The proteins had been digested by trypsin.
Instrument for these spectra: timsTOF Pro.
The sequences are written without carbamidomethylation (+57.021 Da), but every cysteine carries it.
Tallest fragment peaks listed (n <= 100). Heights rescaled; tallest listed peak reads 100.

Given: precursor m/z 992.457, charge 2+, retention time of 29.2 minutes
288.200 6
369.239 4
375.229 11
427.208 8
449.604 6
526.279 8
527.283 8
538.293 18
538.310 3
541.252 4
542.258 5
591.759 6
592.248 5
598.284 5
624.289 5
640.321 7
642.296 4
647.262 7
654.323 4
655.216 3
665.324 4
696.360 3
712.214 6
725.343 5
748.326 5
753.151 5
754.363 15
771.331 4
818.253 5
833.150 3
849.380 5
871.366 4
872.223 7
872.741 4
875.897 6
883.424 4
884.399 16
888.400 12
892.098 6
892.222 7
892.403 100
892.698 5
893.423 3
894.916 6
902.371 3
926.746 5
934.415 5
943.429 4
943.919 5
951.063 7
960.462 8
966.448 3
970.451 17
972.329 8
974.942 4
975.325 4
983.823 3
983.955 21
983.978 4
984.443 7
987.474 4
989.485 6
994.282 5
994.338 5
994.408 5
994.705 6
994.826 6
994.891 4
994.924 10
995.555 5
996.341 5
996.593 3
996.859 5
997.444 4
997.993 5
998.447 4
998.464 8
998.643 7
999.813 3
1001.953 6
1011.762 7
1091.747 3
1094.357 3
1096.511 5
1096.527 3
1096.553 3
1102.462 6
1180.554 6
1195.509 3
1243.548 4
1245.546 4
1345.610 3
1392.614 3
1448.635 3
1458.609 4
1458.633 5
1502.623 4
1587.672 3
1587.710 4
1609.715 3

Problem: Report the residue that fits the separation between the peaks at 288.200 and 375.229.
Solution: Taking the difference yields 87.029, in agreement with serine (S), residue mass 87.032.

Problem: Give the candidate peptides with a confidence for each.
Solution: VTPVENTM[+15.9949]VDQTDYSIR
How sure: 0.99

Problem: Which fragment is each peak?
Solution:
288.200 → y2
375.229 → y3
526.279 → b5
538.293 → y4
541.252 → int(PVENT)
640.321 → b6
754.363 → y6
871.366 → b8-NH3
888.400 → b8
892.403 → y15(2+)
934.415 → y16-NH3(2+)
960.462 → prec-CH4SO(2+)
970.451 → b9-NH3
983.955 → prec-NH3(2+)
987.474 → b9
997.444 → y8
998.447 → y8 isotope
1096.527 → y9
1243.548 → y10
1458.633 → y12
1587.672 → y13
1609.715 → b14

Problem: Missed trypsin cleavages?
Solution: Count: 0.

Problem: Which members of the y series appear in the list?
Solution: y2, y3, y4, y6, y8, y9, y10, y12, y13 and y15.

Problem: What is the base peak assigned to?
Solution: m/z 892.403 represents y15(2+), namely the last 15 residues (PVENTMVDQTDYSIR), charge 2+.

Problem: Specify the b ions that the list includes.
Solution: b5, b6, b8, b9 and b14.